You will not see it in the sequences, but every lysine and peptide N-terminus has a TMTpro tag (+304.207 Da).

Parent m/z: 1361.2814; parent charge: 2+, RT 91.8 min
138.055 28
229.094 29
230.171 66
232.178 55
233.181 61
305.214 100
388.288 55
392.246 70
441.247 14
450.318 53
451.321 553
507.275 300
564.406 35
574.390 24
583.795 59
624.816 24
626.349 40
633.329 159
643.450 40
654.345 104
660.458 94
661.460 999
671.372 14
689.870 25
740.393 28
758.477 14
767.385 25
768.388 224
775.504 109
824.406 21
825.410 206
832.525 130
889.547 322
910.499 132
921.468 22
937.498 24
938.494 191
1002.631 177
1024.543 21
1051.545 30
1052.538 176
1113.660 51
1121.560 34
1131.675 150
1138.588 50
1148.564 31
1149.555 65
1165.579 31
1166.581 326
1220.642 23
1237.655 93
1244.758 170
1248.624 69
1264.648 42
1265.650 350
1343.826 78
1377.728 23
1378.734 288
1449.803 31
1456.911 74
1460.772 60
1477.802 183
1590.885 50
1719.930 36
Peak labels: 451.321 -> y1; 564.406 -> y2; 661.460 -> y3; 775.504 -> y4; 832.525 -> y5; 889.547 -> y6; 1002.631 -> y7; 1131.675 -> y8; 1244.758 -> y9; 1343.826 -> y10; 1456.911 -> y11; 392.246 -> b1; 507.275 -> b2; 654.345 -> b3; 768.388 -> b4; 825.410 -> b5; 938.494 -> b6; 1052.538 -> b7; 1166.581 -> b8; 1265.650 -> b9; 1378.734 -> b10; 1477.802 -> b11; 1590.885 -> b12; 1719.930 -> b13; 643.450 -> y3-H2O; 758.477 -> y4-NH3; 1113.660 -> y8-H2O; 921.468 -> b6-NH3; 1148.564 -> b8-H2O; 1149.555 -> b8-NH3; 1248.624 -> b9-NH3; 1460.772 -> b11-NH3; 626.349 -> a3; 740.393 -> a4; 910.499 -> a6; 1024.543 -> a7; 1138.588 -> a8; 1237.655 -> a9; 1449.803 -> a11; 229.094 -> internal NN; 441.247 -> internal LNNV; 305.214 -> tag ion
Leading candidate: SDFNGLNNVLVIELGGNPLK
Conf.: firm
Modified residues: only the fixed ones
Theoretical neutral mass: 2720.5358 Da
Matched intensity: 86%
Bond coverage: 19 of 19
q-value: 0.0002
Protein match: Decorin (Dcn, P28654)
Position in protein: 163-182
Protein's organism: Mus musculus
Stretches of unproven order: none

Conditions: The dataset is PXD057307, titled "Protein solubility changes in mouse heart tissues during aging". The sample under study is from Mus musculus. Experimental condition: material: heart tissue; fraction: 31. The peptides come from proteins digested with trypsin. MS2 spectra: HCD, acquired on Q Exactive HF.